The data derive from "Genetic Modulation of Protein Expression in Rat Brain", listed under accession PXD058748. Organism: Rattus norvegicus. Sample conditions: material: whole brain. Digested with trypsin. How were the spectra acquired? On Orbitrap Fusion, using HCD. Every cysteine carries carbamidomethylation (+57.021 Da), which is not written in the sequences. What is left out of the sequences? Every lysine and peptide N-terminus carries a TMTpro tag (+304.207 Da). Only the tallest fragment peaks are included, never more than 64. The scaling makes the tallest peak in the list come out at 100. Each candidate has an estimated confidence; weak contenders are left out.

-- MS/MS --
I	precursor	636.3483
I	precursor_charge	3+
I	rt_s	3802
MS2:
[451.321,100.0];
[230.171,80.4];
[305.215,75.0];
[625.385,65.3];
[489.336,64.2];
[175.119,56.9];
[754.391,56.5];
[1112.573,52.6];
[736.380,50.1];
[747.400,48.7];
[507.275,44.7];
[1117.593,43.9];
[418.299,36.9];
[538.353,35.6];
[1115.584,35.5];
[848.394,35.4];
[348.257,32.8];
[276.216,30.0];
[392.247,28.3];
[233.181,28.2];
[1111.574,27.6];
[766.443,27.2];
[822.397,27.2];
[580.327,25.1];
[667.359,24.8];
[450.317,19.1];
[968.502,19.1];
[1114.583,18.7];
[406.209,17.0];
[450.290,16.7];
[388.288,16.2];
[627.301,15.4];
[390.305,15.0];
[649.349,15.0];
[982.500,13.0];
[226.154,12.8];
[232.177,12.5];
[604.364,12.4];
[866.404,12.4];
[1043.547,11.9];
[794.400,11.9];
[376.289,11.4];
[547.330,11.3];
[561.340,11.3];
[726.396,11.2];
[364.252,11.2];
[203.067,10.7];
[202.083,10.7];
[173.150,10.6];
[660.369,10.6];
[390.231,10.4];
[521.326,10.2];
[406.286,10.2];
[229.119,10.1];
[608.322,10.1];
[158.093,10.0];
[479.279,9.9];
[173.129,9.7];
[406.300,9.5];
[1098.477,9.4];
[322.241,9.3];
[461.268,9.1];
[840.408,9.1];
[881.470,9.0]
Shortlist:
1) SSTSSIDSNVSSK: 0.99
Modifications: only the fixed ones | Elemental formula: C66[13C]14H137N17[15N]4O31 | Calculated mass: 1906.0140 Da | Explained intensity: 34% | Bond coverage: 9 of 12 | Precursor neutral mass: 1906.023 Da | Order taken from the database: I6-D7, S8-V10
Fragment assignments: intact tag at 305.22 | a1 at 364.25 | b1 at 392.25 | y1 at 451.32 | b2-H2O at 461.27 | b2 at 479.28 | y2-NH3 at 521.33 | y2 at 538.35 | b3 at 580.33 | y3 at 625.39 | b4-H2O at 649.35 | b4 at 667.36 | a5 at 726.40 | b5-H2O at 736.38 | b5 at 754.39 | b7 at 982.50